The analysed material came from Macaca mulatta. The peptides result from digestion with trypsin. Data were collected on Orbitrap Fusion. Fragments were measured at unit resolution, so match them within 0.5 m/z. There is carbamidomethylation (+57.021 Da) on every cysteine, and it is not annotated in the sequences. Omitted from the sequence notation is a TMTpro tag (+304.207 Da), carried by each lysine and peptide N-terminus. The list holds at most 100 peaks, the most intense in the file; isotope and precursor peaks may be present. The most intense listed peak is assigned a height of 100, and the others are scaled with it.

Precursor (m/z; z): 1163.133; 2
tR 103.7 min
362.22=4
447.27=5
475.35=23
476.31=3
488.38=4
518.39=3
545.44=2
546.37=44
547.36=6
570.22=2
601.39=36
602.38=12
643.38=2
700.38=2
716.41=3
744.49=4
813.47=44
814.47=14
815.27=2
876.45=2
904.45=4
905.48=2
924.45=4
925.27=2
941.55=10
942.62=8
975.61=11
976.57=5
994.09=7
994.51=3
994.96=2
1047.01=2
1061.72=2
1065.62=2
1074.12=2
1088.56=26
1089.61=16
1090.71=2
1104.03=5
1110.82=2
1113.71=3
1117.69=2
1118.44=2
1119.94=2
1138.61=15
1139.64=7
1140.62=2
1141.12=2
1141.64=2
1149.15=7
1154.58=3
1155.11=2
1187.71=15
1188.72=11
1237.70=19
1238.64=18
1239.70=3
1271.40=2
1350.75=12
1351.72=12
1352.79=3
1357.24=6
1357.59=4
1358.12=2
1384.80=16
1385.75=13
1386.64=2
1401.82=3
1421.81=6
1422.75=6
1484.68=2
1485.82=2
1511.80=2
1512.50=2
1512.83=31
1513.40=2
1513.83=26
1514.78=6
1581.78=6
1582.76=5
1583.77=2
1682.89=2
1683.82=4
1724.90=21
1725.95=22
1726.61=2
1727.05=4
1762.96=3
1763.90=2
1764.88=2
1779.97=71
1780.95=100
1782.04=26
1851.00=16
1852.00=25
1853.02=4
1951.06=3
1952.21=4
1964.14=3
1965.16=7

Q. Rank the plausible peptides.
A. GLAPTCAYVFQPDLLVTR
ID confidence: secure, 99%

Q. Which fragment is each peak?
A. y4 488.38, y5 601.39, y7 813.47, y8 941.55, y9 1088.56, y10 1187.71, y11 1350.75, y12 1421.81, y14 1682.89, y15 1779.97, y16 1851.00, y17 1964.14, b1 362.22, b2 475.35, b3 546.37, b4 643.38, b5 744.49, b6 904.45, b7 975.61, b8 1138.61, b9 1237.70, b10 1384.80, b11 1512.83, b13 1724.90, b15 1951.06, y8-17 924.45, y15-17 1762.96, a2 447.27, a3 518.39, a6 876.45, b2 13C 476.31, b3 13C 547.36, y5 13C 602.38, y7 13C 814.47, b6 13C 905.48, y8-17 13C 925.27, b7 13C 976.57, y9 13C 1089.61, b8 13C 1139.64, y10 13C 1188.72, b9 13C 1238.64, y11 13C 1351.72, b10 13C 1385.75, y12 13C 1422.75, b13 13C 1725.95, y15-17 13C 1763.90, b15 13C 1952.21